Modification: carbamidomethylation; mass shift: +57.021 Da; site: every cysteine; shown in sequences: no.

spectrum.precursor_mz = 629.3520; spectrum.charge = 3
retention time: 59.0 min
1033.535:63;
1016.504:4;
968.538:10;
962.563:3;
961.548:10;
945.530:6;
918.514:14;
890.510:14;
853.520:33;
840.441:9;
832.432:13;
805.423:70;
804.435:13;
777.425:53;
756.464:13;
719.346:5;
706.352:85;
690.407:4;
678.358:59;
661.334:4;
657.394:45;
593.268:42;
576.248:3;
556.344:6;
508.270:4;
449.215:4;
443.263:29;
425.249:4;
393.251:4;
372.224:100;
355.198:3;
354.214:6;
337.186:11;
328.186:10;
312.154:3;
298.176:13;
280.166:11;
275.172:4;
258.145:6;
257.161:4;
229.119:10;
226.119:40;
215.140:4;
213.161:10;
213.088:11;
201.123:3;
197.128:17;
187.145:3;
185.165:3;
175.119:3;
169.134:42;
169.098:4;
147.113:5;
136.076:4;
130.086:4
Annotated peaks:
| m/z | ion |
|---|---|
| 130.09 | y1-17 |
| 136.08 | imm(Y) |
| 147.11 | y1 |
| 169.10 | int. AP |
| 169.13 | int. PV-28 |
| 185.17 | int. IV-28 |
| 187.15 | int. TI-28 |
| 197.13 | int. PV |
| 201.12 | int. VT |
| 213.09 | int. DP |
| 213.16 | int. IV |
| 215.14 | int. TI |
| 226.12 | int. PQ |
| 229.12 | int. LD |
| 257.16 | y2-18 |
| 258.15 | y2-17 |
| 275.17 | y2 |
| 280.17 | int. PVT-18 |
| 298.18 | int. PVT |
| 312.15 | int. DPV |
| 328.19 | int. VLD |
| 354.21 | y3-18 |
| 355.20 | y3-17 |
| 372.22 | y3 |
| 425.25 | y4-18 |
| 443.26 | y4 |
| 449.22 | b3 |
| 508.27 | b9-18^2+ |
| 556.34 | y5 |
| 576.25 | b5-17 |
| 593.27 | b5 |
| 657.39 | y6 |
| 678.36 | a6 |
| 706.35 | b6 |
| 756.46 | y7 |
| 777.43 | a7 |
| 805.42 | b7 |
| 853.52 | y8 |
| 890.51 | a8 |
| 918.51 | b8 |
| 968.54 | y9 |
| 1016.50 | b9-17 |
| 1033.54 | b9 |
Peptide: RYESGIVLDPVTIAPQK (confidence 0.99)
Mods: none; Precursor error: +1.7 ppm; Explained intensity: 91%; Bond coverage: 13 of 16; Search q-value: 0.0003; Source protein: Inosine-5'-monophosphate dehydrogenase (guaB, A0A1I7NJT1); Residues: 93-109; Measured neutral mass: 1885.034 Da; Residues whose order the peaks leave open: R1-E3, S4-G5

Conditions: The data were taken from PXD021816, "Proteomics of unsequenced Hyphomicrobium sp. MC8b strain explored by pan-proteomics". The sample was obtained from Hyphomicrobium sp. MC8b. Cleavage enzyme: trypsin. Acquisition instrument: Q Exactive HF.